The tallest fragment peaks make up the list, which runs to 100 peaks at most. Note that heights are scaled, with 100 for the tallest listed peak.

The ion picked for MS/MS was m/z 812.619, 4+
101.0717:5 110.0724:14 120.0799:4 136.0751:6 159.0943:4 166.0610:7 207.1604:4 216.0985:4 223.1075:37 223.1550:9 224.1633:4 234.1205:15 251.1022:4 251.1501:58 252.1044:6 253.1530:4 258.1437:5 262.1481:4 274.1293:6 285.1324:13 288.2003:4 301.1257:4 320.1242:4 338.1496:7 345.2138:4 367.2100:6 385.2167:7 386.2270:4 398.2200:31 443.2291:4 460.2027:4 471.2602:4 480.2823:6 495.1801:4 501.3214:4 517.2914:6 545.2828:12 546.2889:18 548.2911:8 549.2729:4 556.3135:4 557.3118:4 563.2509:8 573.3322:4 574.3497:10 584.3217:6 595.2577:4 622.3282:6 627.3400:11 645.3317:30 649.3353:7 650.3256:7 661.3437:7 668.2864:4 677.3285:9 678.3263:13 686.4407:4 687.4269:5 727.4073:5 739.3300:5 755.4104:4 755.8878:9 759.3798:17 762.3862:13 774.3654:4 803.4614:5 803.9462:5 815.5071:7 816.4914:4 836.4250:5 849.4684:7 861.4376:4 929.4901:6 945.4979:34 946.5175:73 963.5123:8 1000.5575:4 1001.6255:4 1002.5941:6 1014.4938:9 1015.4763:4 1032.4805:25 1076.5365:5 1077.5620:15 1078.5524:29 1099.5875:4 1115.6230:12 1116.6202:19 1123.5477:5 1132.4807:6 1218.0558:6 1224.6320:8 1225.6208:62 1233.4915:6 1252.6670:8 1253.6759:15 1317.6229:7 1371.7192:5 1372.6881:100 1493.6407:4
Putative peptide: SYSSQFLDTYDAHNMAVDAVSWNPYHTK (fairly high, 90%)
Mods: none
Elemental formula: C145H203N37O47S
Theoretical neutral mass: 3246.4353 Da
Explained intensity: 18%
Marked peaks: y3 +HTK at 385.2167 | y4 +Y at 548.2911 | y5 +P at 645.3317 | y6 +N at 759.3798 | y8 +SW at 1032.4805 | y11 +DAV at 1317.6229 | y21^2 at 1218.0558 | b2 +SY at 251.1022 | y3-H2O at 367.2100 | y8-H2O at 1014.4938 | y8-NH3 at 1015.4763 | b3-H2O at 320.1242 | a2 at 223.1075 | imm(Q) at 101.0717 | imm(H) at 110.0724 | imm(F) at 120.0799 | imm(Y) at 136.0751 | imm(W) at 159.0943

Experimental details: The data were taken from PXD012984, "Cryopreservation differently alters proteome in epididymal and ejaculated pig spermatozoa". The sample was prepared from Sus scrofa domesticus. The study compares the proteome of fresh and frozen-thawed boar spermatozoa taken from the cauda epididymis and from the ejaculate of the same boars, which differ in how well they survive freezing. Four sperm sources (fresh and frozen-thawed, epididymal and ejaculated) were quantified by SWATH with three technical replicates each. Experimental condition: material: spermatozoa. Digest: trypsin. Mass spectrometer used: TripleTOF 5600.